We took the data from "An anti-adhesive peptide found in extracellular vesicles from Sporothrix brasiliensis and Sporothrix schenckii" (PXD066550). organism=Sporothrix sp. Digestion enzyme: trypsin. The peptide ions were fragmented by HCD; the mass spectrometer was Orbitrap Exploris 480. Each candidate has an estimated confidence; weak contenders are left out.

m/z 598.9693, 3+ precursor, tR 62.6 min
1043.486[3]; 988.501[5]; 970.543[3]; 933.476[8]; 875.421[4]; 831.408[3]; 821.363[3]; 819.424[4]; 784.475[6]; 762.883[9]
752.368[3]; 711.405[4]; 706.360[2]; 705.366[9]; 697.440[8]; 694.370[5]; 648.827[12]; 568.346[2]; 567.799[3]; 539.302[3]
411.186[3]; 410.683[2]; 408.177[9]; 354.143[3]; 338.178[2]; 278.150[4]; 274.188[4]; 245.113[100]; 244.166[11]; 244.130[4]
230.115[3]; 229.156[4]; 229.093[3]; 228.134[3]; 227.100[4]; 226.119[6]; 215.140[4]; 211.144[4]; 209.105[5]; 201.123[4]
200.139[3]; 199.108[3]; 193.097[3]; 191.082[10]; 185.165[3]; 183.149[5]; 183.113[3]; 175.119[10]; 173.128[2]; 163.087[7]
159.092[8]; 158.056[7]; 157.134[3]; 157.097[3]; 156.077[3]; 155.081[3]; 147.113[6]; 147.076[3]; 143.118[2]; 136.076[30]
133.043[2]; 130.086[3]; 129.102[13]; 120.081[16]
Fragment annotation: y1 = 175.119, y4 = 539.302, y6 = 831.408, y8 = 1043.486, y10++ = 648.827, y11++ = 705.366, y12++ = 762.883, y13++ = 819.424, b1 = 158.056, Y immonium = 136.076
ID: (+43.01)-NLDIPRPDYEHLNR (0.90)
Formula: C77H119N25O25 | Mass error: +2.9 ppm | Bonds covered: 8 of 13 | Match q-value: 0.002 | Precursor neutral mass: 1793.886 Da | Order taken from the database: P5-R6, P7-D8, Y9-E10, H11-N13